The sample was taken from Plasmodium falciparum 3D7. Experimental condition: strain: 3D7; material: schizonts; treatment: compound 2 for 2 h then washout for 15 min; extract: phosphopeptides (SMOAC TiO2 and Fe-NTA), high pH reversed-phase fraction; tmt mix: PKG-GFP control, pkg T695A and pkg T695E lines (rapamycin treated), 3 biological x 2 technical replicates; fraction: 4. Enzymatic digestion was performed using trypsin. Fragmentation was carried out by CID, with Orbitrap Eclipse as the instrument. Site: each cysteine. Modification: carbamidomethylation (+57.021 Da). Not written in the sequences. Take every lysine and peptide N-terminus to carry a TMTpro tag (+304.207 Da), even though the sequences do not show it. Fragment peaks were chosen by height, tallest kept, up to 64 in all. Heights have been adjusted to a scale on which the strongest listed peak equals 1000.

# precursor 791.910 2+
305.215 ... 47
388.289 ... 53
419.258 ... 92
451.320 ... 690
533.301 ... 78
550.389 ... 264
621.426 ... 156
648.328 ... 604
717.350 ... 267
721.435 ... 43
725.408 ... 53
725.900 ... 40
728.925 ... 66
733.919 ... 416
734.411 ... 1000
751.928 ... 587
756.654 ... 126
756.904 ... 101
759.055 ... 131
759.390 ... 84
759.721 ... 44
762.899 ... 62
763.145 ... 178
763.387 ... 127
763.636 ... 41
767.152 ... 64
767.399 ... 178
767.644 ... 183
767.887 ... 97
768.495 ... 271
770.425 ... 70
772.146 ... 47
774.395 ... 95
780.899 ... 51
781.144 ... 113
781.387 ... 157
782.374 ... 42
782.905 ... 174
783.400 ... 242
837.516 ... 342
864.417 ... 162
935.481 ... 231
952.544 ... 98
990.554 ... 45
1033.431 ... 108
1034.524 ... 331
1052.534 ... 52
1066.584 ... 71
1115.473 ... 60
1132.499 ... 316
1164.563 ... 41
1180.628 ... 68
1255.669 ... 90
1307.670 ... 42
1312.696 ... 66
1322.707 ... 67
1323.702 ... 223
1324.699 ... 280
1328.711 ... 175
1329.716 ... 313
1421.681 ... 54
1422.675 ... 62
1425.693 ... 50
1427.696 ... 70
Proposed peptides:
* NNDS[Phospho]FAVK | very strong
Mods: phosphorylation on S4
Matched intensity: 42%
Bond coverage: 7 of 7
Source protein: HECT-type E3 ubiquitin transferase (PF3D7_0826100, Q8IB94)
Annotated peaks: {"305.215": "whole tag", "419.258": "b1", "451.320": "y1", "533.301": "b2", "550.389": "y2", "621.426": "y3", "648.328": "b3", "717.350": "b4-H3PO4", "768.495": "y4", "782.905": "precursor-H2O 2+", "783.400": "precursor-NH3 2+", "837.516": "y5-H3PO4", "864.417": "b5-H3PO4", "952.544": "y6-H3PO4", "1033.431": "b6", "1034.524": "b7-H3PO4", "1066.584": "y7-H3PO4", "1115.473": "b7-NH3", "1132.499": "b7", "1164.563": "y7"}